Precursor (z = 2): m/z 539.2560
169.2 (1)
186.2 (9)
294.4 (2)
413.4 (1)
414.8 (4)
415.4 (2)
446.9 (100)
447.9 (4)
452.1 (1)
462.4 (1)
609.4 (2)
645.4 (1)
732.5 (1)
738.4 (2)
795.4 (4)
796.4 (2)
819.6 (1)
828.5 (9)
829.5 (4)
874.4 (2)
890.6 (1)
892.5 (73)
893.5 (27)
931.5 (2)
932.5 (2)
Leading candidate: GKPGEEM(+15.99)WK
ID confidence: 99%
Other possibilities: nothing close
Formula: C47H72N12O15S
Calculated mass: 1076.4961 Da
Precursor error: +1.3 ppm
Bonds covered: 4 of 8
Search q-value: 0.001
Protein match: Uncharacterized protein (Bd2685, Q6MJT3)
Location: 84-92
Protein's organism: Bdellovibrio bacteriovorus
Measured neutral mass: 1076.497 Da
Order taken from the database: G1-K2, G4-E5, E6-W8
Assigned peaks:
609.4  y4
795.4  y6
892.5  y7
446.9  y7^2
186.2  b2
931.5  b8
874.4  y7-H2O
169.2  b2-NH3
796.4  y6 M+1
893.5  y7 M+1

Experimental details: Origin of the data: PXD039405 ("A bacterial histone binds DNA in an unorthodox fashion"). The sample: organism: Bdellovibrio bacteriovorus; material: cells; extract: sucrose gradient top fraction (soluble cytosolic proteins); method: LTQ Orbitrap Velos, CID, 120 min stepped gradient. The digest was prepared with trypsin. The fragments were produced by CID. The fragment scans are low resolution (about ±0.5 m/z).